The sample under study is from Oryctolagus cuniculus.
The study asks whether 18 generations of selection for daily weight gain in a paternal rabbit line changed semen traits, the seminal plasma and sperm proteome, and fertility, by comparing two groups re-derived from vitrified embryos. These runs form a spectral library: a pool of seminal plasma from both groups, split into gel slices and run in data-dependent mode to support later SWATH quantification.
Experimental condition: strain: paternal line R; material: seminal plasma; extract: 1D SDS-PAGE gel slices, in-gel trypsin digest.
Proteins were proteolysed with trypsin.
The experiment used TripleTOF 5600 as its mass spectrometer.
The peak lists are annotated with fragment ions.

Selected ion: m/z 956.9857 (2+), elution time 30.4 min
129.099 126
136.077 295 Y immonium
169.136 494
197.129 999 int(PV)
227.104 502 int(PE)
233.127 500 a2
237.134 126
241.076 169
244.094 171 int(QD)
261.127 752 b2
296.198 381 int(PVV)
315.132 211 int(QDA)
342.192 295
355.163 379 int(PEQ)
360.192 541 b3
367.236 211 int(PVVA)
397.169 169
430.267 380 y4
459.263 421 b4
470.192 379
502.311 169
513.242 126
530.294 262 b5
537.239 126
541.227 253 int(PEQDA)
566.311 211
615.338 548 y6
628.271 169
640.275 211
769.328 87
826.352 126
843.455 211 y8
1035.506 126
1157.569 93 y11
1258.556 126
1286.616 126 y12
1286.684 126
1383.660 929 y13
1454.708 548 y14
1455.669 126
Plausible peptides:
1. YPVVAPEQDAVEGQSPVK (confidence 99%)
Monoisotopic mass: 1911.9578 Da
Share of listed intensity explained: 71%
Cleavages seen: 9 of 17
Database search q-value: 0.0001
Order not shown by the fragments: Y1-P2, Q8-A10, V11-E12, G13-Q14, S15-K18